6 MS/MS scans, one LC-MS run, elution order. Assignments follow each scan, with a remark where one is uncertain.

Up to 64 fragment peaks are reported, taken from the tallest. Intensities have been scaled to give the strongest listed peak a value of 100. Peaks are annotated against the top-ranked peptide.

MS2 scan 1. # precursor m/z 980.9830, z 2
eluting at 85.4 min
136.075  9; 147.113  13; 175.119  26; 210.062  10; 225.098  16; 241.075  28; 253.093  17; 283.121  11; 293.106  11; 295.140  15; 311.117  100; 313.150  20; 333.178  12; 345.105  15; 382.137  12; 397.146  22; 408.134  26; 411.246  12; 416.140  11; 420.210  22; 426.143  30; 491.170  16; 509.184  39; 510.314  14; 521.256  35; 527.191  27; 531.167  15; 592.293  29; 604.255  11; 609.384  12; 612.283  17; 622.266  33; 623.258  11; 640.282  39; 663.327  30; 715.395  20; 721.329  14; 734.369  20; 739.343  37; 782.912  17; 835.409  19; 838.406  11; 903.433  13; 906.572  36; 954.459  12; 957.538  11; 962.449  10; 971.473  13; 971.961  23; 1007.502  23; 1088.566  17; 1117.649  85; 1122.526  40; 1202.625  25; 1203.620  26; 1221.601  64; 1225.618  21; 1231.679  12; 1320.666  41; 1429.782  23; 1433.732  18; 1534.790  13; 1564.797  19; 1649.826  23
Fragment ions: 175.119 y1 +R, 411.246 y3 +HV, 510.314 y4 +V, 609.384 y5 +V, 1117.649 y10, 1231.679 y11 +N, 1429.782 y13 +PT, 715.395 y13^2+, 345.105 b3 +DDN, 416.140 b4 +A, 531.167 b5 +D, 971.473 p-18^2+, 971.961 p-17^2+
Sequence: DDNADPTNPNPSIVVHVR at M+1, probability 99%
From protein: RRM domain-containing protein (hrpl-1, Q95QR5)

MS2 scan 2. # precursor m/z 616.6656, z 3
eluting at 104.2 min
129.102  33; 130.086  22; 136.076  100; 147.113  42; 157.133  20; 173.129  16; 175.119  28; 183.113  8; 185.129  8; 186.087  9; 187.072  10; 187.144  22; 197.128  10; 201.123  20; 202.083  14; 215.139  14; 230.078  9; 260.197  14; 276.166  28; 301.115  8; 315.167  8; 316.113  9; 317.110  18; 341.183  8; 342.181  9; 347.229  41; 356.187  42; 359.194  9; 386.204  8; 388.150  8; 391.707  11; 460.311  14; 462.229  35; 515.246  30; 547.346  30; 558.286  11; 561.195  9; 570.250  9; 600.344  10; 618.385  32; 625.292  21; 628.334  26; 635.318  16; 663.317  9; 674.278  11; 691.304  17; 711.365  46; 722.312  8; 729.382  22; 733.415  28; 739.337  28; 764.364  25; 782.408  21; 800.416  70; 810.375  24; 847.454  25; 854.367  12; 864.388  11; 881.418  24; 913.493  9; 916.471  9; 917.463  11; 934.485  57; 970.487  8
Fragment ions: 147.113 y1 +K, 260.197 y2 +I, 347.229 y3 +S, 460.311 y4 +L, 547.346 y5 +S, 618.385 y6 +A, 733.415 y7 +D, 847.454 y8 +N, 934.485 y9 +S, 315.167 b3 +KAD, 386.204 b4 +A, 515.246 b5 +E, 628.334 b6 +L, 729.382 b7 +T, 800.416 b8 +A, 913.493 b9 +I, 129.102 y1-18, 130.086 y1-17, 916.471 y9-18, 917.463 y9-17, 183.113 b2-17, 711.365 b7-18, 356.187 b7-18^2+, 782.408 b8-18, 391.707 b8-18^2+, 157.133 internal-AI-28, 173.129 internal-IS-28, 185.129 internal-AI, 187.072 internal-AD, 187.144 internal-LT-28, 197.128 internal-LT-18, 201.123 internal-IS, 202.083 internal-SN, 215.139 internal-LT, 230.078 internal-ND, 301.115 internal-NDA, 316.113 internal-DAE, 317.110 internal-SND, 359.194 internal-ASLS
Sequence: KADAELTAISNDASLSIK at M+1, probability 99%
From protein: SXP/RAL-2 family protein Ani s 5-like cation-binding domain-containing protein (srlf-34, Q23683)

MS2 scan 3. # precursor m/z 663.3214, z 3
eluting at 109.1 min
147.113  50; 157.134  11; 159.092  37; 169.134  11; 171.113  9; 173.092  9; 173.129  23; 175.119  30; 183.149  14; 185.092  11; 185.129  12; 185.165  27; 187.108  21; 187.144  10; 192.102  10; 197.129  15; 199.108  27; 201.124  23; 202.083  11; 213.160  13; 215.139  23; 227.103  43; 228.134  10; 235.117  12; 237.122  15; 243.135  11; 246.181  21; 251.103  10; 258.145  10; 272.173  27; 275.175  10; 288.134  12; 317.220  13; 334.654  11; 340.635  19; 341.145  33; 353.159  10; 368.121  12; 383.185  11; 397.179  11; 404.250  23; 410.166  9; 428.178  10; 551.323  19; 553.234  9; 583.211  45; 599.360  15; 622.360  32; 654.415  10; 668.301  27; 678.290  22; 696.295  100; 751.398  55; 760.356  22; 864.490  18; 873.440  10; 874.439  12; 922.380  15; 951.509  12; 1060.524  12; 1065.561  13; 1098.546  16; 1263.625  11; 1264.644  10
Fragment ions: 147.113 y1 +K, 246.181 y2 +V, 317.220 y3 +A, 404.250 y4 +S, 551.323 y5 +F, 622.360 y6 +A, 751.398 y7 +E, 864.490 y8 +L, 951.509 y9 +S, 1065.561 y10 +N, 353.159 b4, 583.211 b6 +DD, 696.295 b7 +I, 397.179 b8^2+ +P, 922.380 b9 +E, 678.290 b7-18, 553.234 b11-18^2+, 668.301 a7, 258.145 internal-SAV, 341.145 internal-PEN, 368.121 internal-HDD, 428.178 internal-PENS
Sequence: GSAHDDIPENSLEAFSAVK at M+1, probability 99%
From protein: GP-PDE domain-containing protein (CELE_ZC155.4, Q23244)

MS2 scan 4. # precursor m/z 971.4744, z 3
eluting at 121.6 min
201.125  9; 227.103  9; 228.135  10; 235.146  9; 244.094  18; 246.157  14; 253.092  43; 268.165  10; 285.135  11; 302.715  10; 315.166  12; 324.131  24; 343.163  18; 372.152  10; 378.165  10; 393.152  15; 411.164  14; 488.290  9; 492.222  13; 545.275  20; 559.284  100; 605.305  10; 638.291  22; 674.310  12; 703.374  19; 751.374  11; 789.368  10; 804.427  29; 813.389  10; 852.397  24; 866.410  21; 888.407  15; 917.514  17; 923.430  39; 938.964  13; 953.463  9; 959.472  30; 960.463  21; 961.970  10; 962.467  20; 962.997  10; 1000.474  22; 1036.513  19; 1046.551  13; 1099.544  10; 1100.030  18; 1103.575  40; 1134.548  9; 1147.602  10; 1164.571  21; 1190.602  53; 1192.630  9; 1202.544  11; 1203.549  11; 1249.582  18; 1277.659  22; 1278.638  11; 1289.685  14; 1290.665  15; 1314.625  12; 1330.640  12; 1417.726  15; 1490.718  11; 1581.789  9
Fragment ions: 246.157 y2 +AR, 488.290 y4 +EL, 703.374 y6 +SQ, 804.427 y7 +T, 917.514 y8 +I, 1046.551 y9 +E, 1103.575 y10 +G, 1190.602 y11 +S, 1289.685 y12 +V, 1417.726 y14 +GA, 789.368 b8, 959.472 b10 +GI, 1202.544 b13 +N(+0.98)GA, 1134.548 y22-17^2+, 228.135 internal-GAV, 244.094 internal-N(+0.98)GA, 315.166 internal-GAVS, 343.163 internal-GIN(+0.98)G, 372.152 internal-N(+0.98)GAQ, 1203.549 b13 iso1
Sequence: TPQGGQGYGIN(+0.98)GAQYGAVSGEITSQELAR at M+2, probability 85%
From protein: FERM domain-containing protein (tln-1, G5EGK1)

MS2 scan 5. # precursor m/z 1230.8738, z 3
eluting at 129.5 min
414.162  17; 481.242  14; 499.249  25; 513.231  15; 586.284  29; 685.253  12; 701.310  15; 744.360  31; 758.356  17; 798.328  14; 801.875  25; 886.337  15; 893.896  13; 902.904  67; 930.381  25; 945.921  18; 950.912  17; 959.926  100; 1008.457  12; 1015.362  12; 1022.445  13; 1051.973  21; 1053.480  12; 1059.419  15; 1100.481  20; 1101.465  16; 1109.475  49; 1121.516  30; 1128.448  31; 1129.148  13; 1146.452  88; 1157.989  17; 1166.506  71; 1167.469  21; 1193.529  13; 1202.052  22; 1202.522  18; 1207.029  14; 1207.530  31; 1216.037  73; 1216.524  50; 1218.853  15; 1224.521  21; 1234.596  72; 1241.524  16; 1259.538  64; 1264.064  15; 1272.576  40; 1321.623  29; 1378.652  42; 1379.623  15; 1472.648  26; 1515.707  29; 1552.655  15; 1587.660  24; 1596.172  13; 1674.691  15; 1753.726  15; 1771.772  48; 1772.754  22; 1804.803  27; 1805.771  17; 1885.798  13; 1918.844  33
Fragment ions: 499.249 y4, 586.284 y5 +S, 701.310 y6 +D, 930.381 y8 +ND, 1059.419 y9 +E, 1146.452 y10 +S, 1259.538 y11 +I, 1472.648 y13 +NV, 1587.660 y14 +D, 1674.691 y15 +S, 1771.772 y16 +P, 1885.798 y17 +N, 1022.445 b8, 1121.516 b9 +V, 1234.596 b10 +I, 1321.623 b11 +S, 1378.652 b12 +G, 1515.707 b13 +H, 758.356 b13^2+, 801.875 b14^2+ +S, 1804.803 b16 +SD, 902.904 b16^2+, 1918.844 b17 +N, 959.926 b17^2+, 1008.457 b18^2+ +P, 1051.973 b19^2+ +S, 1109.475 b20^2+ +D, 1166.506 b21^2+ +N, 1216.037 b22^2+ +V, 1272.576 b23^2+ +I, 1552.655 b28^2+, 1596.172 b29^2+ +S, 481.242 y4-18, 798.328 y7-18, 1128.448 y10-18, 1241.524 y11-18, 1753.726 y16-18, 893.896 b16-18^2+, 950.912 b17-18^2+, 1100.481 b20-18^2+, 1157.989 b21-17^2+, 1207.029 b22-18^2+, 1207.530 b22-17^2+, 1264.064 b23-17^2+, 1224.521 p-18^3+, 414.162 internal-SDNP, 513.231 internal-PSDNV
Sequence: TYDDEIREVISGHSSDNPSDNVISENDDSHTEL at M+1, probability 99%
From protein: UDP-Glucose Glycoprotein glucosylTransferase (uggt-1, Q9GPA0)

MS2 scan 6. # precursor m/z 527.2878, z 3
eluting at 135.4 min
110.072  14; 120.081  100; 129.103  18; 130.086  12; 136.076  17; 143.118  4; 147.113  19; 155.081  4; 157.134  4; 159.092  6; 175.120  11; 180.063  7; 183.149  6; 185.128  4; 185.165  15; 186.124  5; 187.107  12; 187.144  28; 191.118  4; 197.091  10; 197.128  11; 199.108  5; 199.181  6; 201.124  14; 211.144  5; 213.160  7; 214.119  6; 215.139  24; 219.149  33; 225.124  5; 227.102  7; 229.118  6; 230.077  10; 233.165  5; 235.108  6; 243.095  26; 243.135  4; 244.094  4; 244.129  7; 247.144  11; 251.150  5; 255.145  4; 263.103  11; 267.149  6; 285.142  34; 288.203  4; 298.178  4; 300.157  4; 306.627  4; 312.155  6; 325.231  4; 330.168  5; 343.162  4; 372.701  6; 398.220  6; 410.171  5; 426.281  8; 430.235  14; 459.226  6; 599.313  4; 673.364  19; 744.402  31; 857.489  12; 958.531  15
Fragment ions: 175.120 y1 +R, 430.235 y4 +PTG, 673.364 y6 +GK(+58.01), 744.402 y7 +A, 372.701 y7^2+, 857.489 y8 +I, 958.531 y9 +T, 247.144 b2 +VF, 599.313 y5-17, 300.157 y5-17^2+, 219.149 a2, 312.155 internal-DIT-18, 330.168 internal-DIT, 410.171 internal-FFD, 120.081 F immonium
Sequence: VFFDITIAGK(+58.01)PTGR, probability 75%

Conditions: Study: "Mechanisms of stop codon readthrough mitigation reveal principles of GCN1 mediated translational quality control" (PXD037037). The study's record names Caenorhabditis elegans and Homo sapiens. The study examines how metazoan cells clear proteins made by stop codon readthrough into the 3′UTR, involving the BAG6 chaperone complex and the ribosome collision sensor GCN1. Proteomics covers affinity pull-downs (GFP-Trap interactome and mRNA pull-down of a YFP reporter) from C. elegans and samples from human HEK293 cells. The proteins were cleaved with trypsin. Setup: Q Exactive HF, HCD.